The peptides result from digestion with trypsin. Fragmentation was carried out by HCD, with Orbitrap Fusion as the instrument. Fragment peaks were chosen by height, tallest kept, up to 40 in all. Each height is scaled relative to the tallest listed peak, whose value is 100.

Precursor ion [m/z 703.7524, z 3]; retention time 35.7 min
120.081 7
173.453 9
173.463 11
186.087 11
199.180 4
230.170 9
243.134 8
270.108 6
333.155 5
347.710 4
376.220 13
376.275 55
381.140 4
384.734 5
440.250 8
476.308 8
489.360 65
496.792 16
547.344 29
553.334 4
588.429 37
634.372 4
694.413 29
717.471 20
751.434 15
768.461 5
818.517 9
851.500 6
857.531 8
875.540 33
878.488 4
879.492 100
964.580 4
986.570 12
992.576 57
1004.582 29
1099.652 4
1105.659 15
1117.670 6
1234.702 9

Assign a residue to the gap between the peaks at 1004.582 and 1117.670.
Measured gap 113.088 versus residue mass 113.084: a match to leucine or isoleucine (L/I).

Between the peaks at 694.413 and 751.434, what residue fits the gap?
Gap 57.021: glycine (G), residue mass 57.021.

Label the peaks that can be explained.
376.275 (y1 +K[+229.1629]); 489.360 (y2 +L); 588.429 (y3 +V); 717.471 (y4 +E); 818.517 (y5 +T); 875.540 (y6 +G); 1004.582 (y7 +E); 1117.670 (y8 +I); 476.308 (b2 +[+229.1629]-FV); 547.344 (b3 +A); 694.413 (b4 +F); 751.434 (b5 +G); 879.492 (b6 +Q); 992.576 (b7 +L); 1105.659 (b8 +I); 1234.702 (b9 +E); 857.531 (y6-18); 986.570 (y7-18); 1099.652 (y8-18); 851.500 (a6); 964.580 (a7); 186.087 (internal GQ); 243.134 (internal IE); 333.155 (internal FGQ); 120.081 (imm F); 230.170 (tag ion)

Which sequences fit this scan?
[+229.1629]-FVAFGQLIEGTEVLK[+229.1629], probability 0.99